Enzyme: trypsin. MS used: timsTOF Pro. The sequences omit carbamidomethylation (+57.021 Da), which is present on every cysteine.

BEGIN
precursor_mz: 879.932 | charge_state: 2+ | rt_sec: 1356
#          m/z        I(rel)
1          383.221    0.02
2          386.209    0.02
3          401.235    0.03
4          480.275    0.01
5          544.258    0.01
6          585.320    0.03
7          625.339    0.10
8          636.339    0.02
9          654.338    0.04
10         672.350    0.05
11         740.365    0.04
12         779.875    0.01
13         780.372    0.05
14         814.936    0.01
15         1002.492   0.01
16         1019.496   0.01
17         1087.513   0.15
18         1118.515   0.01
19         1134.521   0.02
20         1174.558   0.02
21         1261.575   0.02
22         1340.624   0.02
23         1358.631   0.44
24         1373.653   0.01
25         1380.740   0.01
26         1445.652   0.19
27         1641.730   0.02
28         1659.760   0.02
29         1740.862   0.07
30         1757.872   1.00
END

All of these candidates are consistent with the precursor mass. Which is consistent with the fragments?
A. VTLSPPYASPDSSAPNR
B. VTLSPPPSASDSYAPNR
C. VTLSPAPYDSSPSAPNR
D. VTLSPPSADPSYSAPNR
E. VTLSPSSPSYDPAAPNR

The answer is E, VTLSPSSPSYDPAAPNR.

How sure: confident, 99%
Fragment ions:
383.22 → b(4)-18
386.21 → y(3)
401.24 → b(4)
480.28 → b(5)-18
544.26 → y(10)(2+)
585.32 → b(6)
625.34 → y(6)
654.34 → b(7)-18
672.35 → b(7)
740.37 → y(7)
779.88 → y(15)(2+)
1019.50 → b(10)
1087.51 → y(10)
1134.52 → b(11)
1174.56 → y(11)
1261.58 → y(12)
1340.62 → y(13)-18
1358.63 → y(13)
1373.65 → b(14)
1445.65 → y(14)